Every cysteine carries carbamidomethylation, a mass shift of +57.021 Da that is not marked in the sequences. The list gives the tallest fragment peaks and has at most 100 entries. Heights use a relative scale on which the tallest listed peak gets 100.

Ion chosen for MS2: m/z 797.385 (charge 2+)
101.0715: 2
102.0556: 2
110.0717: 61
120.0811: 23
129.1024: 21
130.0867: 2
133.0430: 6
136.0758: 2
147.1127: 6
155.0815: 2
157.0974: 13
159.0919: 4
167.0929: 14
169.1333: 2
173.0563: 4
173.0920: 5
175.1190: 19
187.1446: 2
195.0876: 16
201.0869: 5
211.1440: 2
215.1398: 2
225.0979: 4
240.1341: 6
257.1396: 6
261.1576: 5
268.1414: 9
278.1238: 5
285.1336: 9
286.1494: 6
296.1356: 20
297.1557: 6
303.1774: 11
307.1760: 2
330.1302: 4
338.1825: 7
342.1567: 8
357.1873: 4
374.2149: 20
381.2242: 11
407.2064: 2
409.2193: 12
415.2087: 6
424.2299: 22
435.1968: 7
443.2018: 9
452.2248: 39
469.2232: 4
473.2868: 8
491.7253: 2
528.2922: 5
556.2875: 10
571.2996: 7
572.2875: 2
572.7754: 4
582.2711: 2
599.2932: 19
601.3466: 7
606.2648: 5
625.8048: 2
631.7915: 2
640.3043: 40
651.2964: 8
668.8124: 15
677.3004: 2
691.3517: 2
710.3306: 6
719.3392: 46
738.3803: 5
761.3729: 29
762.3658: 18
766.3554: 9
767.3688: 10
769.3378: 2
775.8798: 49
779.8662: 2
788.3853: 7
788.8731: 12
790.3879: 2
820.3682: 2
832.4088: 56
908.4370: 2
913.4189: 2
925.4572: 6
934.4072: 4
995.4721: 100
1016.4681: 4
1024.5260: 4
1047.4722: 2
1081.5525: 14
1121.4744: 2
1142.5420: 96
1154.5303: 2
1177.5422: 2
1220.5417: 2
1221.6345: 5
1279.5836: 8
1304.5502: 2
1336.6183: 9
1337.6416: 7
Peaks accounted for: 995.47 -> y8; 1142.54 -> y9; 110.07 -> imm H; 832.41 -> y7; 719.34 -> y12++; 640.30 -> y10++; 452.22 -> b4; 761.37 -> y6; 120.08 -> imm F; 424.23 -> a4; 129.10 -> a1; 296.14 -> int(TGH); 374.21 -> y3; 175.12 -> y1; 599.29 -> b5; 195.09 -> int(GH); 668.81 -> y11++; 167.09 -> int(GH-CO); 157.10 -> b1; 788.87 -> precursor-NH3++; 303.18 -> y2; 285.13 -> int(HF); 443.20 -> int(TGHF); 1336.62 -> y11; 342.16 -> int(GHF); 473.29 -> y4; 601.35 -> y5; 788.39 -> precursor-H2O++; 571.30 -> a5; 133.04 -> imm C(cam); 710.33 -> b12++; 286.15 -> y2-NH3; 297.16 -> b3-H2O; 240.13 -> b2-H2O; 257.14 -> int(HF-CO); 278.12 -> int(TGH-H2O); 357.19 -> y3-NH3; 101.07 -> imm Q; 631.79 -> y10-NH3++; 1121.47 -> b9; 136.08 -> imm Y; 1220.54 -> b10
Hits:
#1 [Carbamyl]-ITGHFYACQVAQR (prob. 0.99)
Formula: C69H104N22O20S | Explained intensity: 72% | Protein match: Insulin-like growth factor 2 mRNA-binding protein 3 (IGF2BP3, O00425) | Precursor neutral mass: 1592.755 Da | Residues whose order the peaks leave open: none

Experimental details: The material is from Homo sapiens. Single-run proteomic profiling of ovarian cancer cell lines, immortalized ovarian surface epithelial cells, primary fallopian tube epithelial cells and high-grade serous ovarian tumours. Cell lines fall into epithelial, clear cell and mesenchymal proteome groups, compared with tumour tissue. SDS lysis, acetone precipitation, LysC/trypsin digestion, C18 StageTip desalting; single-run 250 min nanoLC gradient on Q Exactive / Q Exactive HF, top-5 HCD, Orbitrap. Conditions of this sample: material: cell line; strain: SNU119. Proteins were proteolysed with trypsin. Fragmented using HCD.